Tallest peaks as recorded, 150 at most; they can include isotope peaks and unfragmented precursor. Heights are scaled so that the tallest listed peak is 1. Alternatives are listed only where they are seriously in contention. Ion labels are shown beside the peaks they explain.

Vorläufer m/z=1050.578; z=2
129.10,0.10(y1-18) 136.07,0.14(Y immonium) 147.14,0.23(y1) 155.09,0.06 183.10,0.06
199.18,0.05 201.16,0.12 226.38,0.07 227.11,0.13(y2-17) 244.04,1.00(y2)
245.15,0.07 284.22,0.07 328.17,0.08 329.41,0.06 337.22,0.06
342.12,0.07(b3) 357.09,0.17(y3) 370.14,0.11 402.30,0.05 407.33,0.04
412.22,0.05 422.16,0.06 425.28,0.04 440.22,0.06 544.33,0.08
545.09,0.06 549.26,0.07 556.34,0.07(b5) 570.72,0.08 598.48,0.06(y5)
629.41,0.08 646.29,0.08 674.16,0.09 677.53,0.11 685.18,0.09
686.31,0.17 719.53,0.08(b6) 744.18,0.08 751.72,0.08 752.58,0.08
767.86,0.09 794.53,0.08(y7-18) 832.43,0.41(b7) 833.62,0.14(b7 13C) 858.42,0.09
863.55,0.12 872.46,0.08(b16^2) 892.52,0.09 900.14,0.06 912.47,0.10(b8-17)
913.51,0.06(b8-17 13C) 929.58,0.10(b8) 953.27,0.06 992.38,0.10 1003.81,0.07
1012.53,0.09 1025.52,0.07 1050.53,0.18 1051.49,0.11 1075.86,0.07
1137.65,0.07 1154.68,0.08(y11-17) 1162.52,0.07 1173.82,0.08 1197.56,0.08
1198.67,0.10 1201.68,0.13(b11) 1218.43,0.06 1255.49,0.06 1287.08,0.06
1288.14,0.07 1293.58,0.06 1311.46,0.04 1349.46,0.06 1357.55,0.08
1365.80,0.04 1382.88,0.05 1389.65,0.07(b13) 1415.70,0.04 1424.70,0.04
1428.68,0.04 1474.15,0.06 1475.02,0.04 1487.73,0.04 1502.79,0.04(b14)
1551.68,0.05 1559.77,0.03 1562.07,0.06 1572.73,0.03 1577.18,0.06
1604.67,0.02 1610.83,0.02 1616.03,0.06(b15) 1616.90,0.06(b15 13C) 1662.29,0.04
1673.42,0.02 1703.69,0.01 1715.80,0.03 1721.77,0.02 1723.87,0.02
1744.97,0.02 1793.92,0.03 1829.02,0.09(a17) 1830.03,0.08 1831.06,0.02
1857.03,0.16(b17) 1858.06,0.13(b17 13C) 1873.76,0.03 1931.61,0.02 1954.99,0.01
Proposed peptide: ARNITYLPSGQSTLLQLPQ
P(correct): 0.99
Not ruled out: none close
Modifications: none; Backbone bonds with an ion: 12 of 18; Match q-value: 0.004; Measured neutral mass: 2099.141 Da

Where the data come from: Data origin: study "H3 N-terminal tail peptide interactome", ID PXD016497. The sample was prepared from Xenopus laevis. Experimental condition: material: egg extract; extract: biotinylated H3.3 N-terminal tail peptide pull-down, streptavidin beads. Cleaved with trypsin. Recorded with HCD fragmentation (instrument: Orbitrap Fusion). MS2 resolution: low (0.5 m/z tolerance).